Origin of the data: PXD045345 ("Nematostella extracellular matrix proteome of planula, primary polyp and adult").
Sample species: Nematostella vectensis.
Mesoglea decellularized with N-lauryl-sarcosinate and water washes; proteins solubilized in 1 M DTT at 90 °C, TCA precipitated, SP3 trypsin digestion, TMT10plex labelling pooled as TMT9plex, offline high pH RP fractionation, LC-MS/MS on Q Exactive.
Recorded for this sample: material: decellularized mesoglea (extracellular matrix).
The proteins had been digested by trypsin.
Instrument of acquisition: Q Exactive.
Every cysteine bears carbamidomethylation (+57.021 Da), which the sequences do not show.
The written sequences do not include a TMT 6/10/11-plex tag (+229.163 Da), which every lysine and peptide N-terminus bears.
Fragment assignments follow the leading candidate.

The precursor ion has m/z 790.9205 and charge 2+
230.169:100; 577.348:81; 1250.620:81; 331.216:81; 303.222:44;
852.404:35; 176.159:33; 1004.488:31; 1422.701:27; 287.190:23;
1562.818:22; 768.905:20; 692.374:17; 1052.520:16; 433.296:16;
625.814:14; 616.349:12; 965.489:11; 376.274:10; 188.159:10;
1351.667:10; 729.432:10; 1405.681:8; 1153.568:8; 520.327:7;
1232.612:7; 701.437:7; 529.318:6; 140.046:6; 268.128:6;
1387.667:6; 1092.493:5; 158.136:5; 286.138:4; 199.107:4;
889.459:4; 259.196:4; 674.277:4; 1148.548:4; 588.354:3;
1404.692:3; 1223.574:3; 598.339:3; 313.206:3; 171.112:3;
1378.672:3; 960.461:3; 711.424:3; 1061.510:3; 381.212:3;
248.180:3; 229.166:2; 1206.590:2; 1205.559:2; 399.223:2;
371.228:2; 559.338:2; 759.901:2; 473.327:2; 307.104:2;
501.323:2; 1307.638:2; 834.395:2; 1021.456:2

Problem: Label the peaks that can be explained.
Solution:
mz,ion
171.112,int PT-28
199.107,int PT
230.169,intact tag
268.128,int PTS-18
286.138,int PTS
303.222,a1
331.216,b1
376.274,y1
399.223,int PTSI
433.296,y2
501.323,a3
520.327,y3
529.318,b3
559.338,y4-18
577.348,y4
588.354,a4
598.339,b4-18
616.349,b4
625.814,y10^2+
674.277,int PTSICD
692.374,y5
701.437,a5
711.424,b5-18
729.432,b5
834.395,y6-18
852.404,y6
889.459,b6
965.489,y7
1004.488,b7
1052.520,y8
1061.510,b8
1148.548,b9
1153.568,y9
1205.559,b10
1232.612,y10-18
1250.620,y10

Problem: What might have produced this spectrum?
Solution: TPTSICDGSGK (confident, 99%)

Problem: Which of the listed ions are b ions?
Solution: b1, b3, b4, b5, b6, b7, b8, b9 and b10.

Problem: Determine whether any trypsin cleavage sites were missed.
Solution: None present.

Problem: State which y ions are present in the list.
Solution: y1, y2, y3, y4, y5, y6, y7, y8, y9 and y10.